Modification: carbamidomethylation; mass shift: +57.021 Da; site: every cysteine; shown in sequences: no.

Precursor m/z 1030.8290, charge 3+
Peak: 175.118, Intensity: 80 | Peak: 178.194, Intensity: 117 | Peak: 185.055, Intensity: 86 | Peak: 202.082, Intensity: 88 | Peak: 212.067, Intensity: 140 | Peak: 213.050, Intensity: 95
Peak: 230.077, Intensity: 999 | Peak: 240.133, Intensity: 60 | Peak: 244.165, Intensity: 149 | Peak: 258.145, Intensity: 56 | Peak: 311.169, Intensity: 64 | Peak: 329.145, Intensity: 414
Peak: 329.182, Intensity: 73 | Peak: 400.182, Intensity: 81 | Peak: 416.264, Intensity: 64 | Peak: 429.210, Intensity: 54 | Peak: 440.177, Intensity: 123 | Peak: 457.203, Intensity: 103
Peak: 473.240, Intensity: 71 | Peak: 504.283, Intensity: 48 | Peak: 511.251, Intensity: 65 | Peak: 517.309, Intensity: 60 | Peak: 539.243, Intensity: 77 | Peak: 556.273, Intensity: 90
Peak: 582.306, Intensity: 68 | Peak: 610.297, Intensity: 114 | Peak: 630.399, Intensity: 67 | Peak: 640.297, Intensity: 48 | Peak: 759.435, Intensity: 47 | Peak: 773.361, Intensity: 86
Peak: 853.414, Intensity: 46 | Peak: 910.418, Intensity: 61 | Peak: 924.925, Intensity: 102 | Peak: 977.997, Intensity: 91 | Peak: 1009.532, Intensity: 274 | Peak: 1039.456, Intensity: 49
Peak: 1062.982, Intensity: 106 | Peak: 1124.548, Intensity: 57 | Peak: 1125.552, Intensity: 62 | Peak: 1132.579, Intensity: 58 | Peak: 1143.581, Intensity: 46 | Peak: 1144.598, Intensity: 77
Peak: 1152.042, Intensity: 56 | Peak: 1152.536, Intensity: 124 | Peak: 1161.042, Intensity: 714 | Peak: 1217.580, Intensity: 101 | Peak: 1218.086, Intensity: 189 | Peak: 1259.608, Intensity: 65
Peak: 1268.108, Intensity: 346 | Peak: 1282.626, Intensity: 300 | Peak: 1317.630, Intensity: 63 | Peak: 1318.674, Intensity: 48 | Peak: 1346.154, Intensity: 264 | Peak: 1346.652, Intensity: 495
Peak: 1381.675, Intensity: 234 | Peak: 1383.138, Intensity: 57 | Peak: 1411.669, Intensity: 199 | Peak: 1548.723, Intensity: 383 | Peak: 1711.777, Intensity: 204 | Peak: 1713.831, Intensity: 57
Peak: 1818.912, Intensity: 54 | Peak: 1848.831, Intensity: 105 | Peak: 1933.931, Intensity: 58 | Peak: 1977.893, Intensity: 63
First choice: DNVAGVTLPVFEHYHEGTDSYELTGLAR - very strong, 99%
Mods: none
Share of listed intensity explained: 84%
Protein match: V-type proton ATPase subunit D (ATP6V1D, Q9Y5K8)
Taxon: Homo sapiens
Order not shown by the fragments: D1-N2, P9-V10, G17-T18, S20-Y21, G25-A27
Peak assignments: 175.118 y1+, 202.082 a2+, 212.067 b2-H2O+, 213.050 b2-NH3+, 230.077 b2+, 240.133 GVT-H2O internal, 258.145 GVT internal, 329.145 b3+, 329.182 AGVT internal, 400.182 b4+, 416.264 y4+, 429.210 a5+, 440.177 b5-NH3+, 457.203 b5+, 473.240 PVFE internal, 517.309 y5+, 539.243 b6-NH3+, 556.273 b6+, 610.297 PVFEH internal, 630.399 y6+, 640.297 b7-NH3+, 759.435 y7+, 773.361 PVFEHY internal, 924.925 y16++, 1009.532 y9+, 1062.982 y18++, 1124.548 y10+, 1125.552 y10+ M+1, 1152.042 y20-H2O++, 1152.536 y20-NH3++, 1161.042 y20++, 1217.580 y21++, 1218.086 y21++ M+1, 1259.608 y22-NH3++, 1268.108 y22++, 1282.626 y12+, 1346.154 y24++, 1346.652 y24++ M+1, 1381.675 y25++, 1411.669 y13+, 1548.723 y14+, 1711.777 y15+, 1977.893 y17+

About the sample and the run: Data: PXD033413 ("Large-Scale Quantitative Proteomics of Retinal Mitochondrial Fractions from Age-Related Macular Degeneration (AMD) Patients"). The sample was taken from Homo sapiens. Experimental condition: material: retinal pigment epithelium, organelle-enriched fraction; clinical group: early AMD (Minnesota Grading System stage 2). Digest: trypsin. Source instrument: Orbitrap Fusion Lumos.